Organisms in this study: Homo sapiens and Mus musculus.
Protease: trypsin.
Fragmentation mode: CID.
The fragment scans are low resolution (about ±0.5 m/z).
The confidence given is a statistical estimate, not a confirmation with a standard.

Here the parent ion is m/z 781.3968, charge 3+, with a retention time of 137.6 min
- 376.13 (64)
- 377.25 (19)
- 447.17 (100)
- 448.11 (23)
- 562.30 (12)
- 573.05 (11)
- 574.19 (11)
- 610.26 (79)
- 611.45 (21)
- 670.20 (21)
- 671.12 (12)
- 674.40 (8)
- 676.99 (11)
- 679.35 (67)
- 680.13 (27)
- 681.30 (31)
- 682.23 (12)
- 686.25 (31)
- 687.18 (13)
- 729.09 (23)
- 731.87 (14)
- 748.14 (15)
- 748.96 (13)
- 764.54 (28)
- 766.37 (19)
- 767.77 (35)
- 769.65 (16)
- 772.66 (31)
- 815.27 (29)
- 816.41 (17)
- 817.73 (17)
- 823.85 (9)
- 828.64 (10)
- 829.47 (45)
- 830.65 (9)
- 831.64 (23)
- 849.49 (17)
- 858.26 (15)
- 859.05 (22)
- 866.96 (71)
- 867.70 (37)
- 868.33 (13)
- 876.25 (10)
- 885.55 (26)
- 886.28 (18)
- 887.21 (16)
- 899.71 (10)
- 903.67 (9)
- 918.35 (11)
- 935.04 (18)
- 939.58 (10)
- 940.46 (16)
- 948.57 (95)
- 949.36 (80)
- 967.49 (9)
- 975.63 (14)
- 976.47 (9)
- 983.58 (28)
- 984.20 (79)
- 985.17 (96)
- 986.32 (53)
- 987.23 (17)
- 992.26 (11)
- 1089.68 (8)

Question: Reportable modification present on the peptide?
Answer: Yes, this peptide carries a TMT 6/10/11-plex tag on K19.

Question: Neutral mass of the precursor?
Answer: 2341.169 Da; that is (m/z − 1.00728) times 3.

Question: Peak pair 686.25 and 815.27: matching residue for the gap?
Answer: That is a gap of 129.02, so it matches glutamate (E) (residue mass 129.04).

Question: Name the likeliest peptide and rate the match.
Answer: TTEQLIEAVNNGDFEAYAK(tmt) (prob. 0.99)

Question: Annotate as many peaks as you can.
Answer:
376.13  y1 +K(tmt)
447.17  y2 +A
610.26  y3 +Y
681.30  y4 +A
679.35  y10²⁺
764.54  y12²⁺ +AV
885.55  y14²⁺ +IE
686.25  b6
815.27  b7 +E
886.28  b8 +A
866.96  b16²⁺
948.57  b17²⁺ +Y
984.20  b18²⁺ +A
868.33  b8-H2O
377.25  y1 M+1
448.11  y2 M+1
611.45  y3 M+1
682.23  y4 M+1
687.18  b6 M+1
816.41  b7 M+1

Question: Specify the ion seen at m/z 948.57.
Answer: The signal at m/z 948.57 corresponds to b17²⁺, namely the first 17 residues (TTEQLIEAVNNGDFEAY), charge 2+.

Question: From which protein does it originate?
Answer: Calcium/calmodulin-dependent protein kinase type II subunit beta (CAMK2B, Q13554, Homo sapiens), residues 541 to 559; the same sequence is also encoded elsewhere (other genes: 1).

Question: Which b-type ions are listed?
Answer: b6, b7, b8, b16, b17 and b18.